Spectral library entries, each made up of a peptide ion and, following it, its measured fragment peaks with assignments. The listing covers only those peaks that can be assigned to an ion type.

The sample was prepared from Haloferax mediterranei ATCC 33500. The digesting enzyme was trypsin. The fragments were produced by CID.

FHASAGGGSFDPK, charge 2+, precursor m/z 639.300
84.081	9	K-NH3 immonium
110.072	26	H immonium
147.113	6	y1
244.166	100	y2
285.134	27	b2
286.132	8	b6^2+
356.165	18	b3
359.200	13	y3
443.199	7	b4
565.761	13	y12^2+
571.264	7	b6
628.280	6	b7
764.352	9	y8
904.405	6	y10-H2O
922.419	9	y10
993.455	21	y11
1034.438	22	b11
P(correct): 99%

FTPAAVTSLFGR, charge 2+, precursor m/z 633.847
70.064	19	P immonium
72.079	4	V immonium
86.096	11	L/I immonium
120.079	8	F immonium
141.103	5	internal PA-CO
169.096	19	internal PA
221.128	22	a2
232.139	4	y2
249.123	15	b2
339.201	7	internal PAAV
379.211	4	y3
417.210	4	b4
488.248	3	b5
500.776	4	y10-H2O^2+
509.791	100	y10^2+
560.311	2	y11^2+
579.323	9	y5
587.320	2	b6
624.836	8	p-H2O^2+
680.371	18	y6
779.434	13	y7
850.472	12	y8
921.517	6	y9
1018.569	16	y10
P(correct): 99%